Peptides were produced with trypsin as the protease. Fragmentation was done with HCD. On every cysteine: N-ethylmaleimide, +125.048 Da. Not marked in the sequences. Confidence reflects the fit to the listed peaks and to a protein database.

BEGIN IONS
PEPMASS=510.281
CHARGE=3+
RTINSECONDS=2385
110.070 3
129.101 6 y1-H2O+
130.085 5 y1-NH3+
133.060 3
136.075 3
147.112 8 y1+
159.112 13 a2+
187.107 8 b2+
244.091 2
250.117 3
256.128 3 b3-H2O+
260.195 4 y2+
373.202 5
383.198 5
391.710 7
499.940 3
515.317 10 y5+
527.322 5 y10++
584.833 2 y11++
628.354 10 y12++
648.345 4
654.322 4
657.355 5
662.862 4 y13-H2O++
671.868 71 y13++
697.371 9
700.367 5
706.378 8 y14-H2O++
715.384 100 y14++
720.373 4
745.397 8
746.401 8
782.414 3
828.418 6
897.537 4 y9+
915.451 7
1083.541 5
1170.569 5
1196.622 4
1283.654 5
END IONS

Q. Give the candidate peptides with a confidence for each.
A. VSSSDRPTALPSALK (confident)

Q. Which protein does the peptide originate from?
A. BY PROTMAP: gi|342319617|gb|EGU11564.1| putative Cyclin binding protein [Rhodotorula glutinis ATCC 204091] (FGENESH: predicted gene_6.109, A0A0K3CJJ1, Rhodotorula toruloides), residues 1120 to 1134; it is shared, with other genes numbering 2.

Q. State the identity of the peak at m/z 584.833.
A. The peak at m/z 584.833 belongs to y11++, i.e. the last 11 residues (DRPTALPSALK), charge 2+.

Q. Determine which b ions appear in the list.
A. b2.

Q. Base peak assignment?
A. That's y14++ at m/z 715.384, in other words the last 14 residues (SSSDRPTALPSALK), charge 2+.